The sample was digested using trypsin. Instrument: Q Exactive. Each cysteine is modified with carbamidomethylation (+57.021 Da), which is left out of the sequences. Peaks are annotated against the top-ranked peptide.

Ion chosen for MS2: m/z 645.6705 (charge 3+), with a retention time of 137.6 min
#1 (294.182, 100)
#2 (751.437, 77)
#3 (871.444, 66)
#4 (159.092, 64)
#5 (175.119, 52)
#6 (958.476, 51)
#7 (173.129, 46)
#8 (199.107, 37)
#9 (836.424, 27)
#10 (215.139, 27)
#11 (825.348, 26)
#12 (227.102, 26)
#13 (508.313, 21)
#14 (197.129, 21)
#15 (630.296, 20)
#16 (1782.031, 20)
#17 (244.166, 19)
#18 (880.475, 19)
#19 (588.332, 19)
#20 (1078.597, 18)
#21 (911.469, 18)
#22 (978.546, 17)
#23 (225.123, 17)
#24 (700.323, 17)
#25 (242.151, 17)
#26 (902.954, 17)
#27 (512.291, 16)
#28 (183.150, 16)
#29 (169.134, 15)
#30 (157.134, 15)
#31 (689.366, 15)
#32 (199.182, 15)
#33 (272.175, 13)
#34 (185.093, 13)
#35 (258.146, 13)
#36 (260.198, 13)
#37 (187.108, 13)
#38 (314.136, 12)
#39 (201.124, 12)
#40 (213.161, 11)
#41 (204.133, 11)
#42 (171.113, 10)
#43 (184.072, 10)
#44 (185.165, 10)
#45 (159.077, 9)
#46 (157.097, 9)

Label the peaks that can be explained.
ion	m/z
y3++	204.133
b2-NH3	225.123
b2	242.151
internal GVT	258.146
y2	294.182
internal SPE	314.136
y4	508.313
b4	512.291
y7	751.437
b7	871.444
y8	880.475
y16-NH3++	902.954
y16++	911.469
b8	958.476

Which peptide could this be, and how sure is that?
#1 IQNRPFDSPESGVTIFK: 99%